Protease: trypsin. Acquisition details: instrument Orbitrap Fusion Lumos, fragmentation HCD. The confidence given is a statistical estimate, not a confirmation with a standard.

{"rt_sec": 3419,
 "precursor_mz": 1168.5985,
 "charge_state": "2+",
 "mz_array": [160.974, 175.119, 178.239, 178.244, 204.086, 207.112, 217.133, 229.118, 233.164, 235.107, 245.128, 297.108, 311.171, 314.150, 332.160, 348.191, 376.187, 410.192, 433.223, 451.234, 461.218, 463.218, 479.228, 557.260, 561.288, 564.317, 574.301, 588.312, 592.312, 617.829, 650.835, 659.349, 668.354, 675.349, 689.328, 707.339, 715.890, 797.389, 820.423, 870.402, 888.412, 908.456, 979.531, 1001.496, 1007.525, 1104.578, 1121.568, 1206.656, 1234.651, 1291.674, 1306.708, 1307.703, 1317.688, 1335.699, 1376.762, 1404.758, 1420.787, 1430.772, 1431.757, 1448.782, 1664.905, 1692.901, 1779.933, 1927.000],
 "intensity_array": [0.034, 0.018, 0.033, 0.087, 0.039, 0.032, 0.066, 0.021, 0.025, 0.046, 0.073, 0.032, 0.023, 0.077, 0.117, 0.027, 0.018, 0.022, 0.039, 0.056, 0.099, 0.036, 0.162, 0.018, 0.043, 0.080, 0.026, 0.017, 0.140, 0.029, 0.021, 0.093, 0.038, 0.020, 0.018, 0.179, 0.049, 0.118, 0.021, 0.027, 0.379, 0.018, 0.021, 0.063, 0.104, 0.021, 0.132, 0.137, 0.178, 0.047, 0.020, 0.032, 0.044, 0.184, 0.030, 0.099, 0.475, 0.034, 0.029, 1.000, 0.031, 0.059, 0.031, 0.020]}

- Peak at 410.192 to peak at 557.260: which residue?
  The gap amounts to 147.068; the matching residue is phenylalanine (F) at residue mass 147.068.

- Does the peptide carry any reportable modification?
  Nope.

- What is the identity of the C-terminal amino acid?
  Tyrosine [Y].

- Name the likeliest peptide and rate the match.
  AAAPDRTNPLNITLPFSFIDY
Probability correct: 99%
Runners-up: -

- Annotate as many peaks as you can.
  FS-CO internal at 207.112, PF-CO internal at 217.133, ID internal at 229.118, FS internal at 235.107, PF internal at 245.128, y2+ at 297.108, b4+ at 311.171, PFS-H2O internal at 314.150, PFS internal at 332.160, SFI internal at 348.191, FID internal at 376.187, y3+ at 410.192, SFID internal at 463.218, PFSF internal at 479.228, y4+ at 557.260, b11++ at 561.288, PFSFI internal at 592.312, b12++ at 617.829, b13-H2O++ at 659.349, b13++ at 668.354, PFSFID internal at 707.339, b14-H2O++ at 715.890, b8+ at 797.389, y7-H2O+ at 870.402, y7+ at 888.412, a10+ at 979.531, y8+ at 1001.496, b10+ at 1007.525, b11+ at 1121.568, a12+ at 1206.656, b12+ at 1234.651, a13+ at 1307.703, b13-H2O+ at 1317.688, b13+ at 1335.699, a14+ at 1420.787, b14-H2O+ at 1430.772, b14-NH3+ at 1431.757, b14+ at 1448.782, a16+ at 1664.905, b16+ at 1692.901, b17+ at 1779.933, b18+ at 1927.000

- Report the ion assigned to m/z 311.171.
  You are looking at b4+ at m/z 311.171, which corresponds to the first 4 residues (AAAP), charge 1+.

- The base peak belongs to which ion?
  The m/z 1448.782 peak is b14+, meaning the first 14 residues (AAAPDRTNPLNITL), charge 1+.

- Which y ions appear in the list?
  y2, y3, y4, y7 and y8.

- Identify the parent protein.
  Heat shock 70 kDa protein 12A (HSPA12A, O43301), residues 392 to 412.